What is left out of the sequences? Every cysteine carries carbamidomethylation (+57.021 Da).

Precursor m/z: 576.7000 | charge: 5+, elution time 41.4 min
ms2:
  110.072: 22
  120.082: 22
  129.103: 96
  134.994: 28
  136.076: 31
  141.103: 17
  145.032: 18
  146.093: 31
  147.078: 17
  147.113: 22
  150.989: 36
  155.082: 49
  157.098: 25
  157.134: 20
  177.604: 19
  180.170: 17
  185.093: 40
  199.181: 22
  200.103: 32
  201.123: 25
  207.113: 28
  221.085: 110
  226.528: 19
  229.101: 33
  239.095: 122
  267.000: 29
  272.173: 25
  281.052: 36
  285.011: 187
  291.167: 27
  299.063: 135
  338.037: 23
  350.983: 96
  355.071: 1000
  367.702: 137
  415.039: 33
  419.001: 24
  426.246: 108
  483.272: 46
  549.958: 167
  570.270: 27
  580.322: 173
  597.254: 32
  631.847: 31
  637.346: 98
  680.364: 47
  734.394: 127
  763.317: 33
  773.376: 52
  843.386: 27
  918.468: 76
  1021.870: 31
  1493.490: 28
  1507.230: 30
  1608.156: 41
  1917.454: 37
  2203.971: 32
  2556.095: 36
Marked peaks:
272.17  y_2
426.25  y_4
483.27  y_5
580.32  y_6
637.35  y_7
734.39  y_8
367.70  y_8^2
918.47  y_10
631.85  b_12^2
201.12  a_2
200.10  internal-AAG
Matches: {"LDGSQRPPAVQLEPMAAGAAPSPGPGPGPR as its M+1 isotope": "90%"}
Formula: C124H200N38O39S; Share of listed intensity explained: 22%; Protein: PWWP domain-containing DNA repair factor 3A (PWWP3A, Q2TAK8); Position in protein: 305-334; Precursor neutral mass: 2878.464 Da (M+1 peak)

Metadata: Sampled organism(s): Homo sapiens. The protease here was trypsin. MS/MS fragmentation: HCD.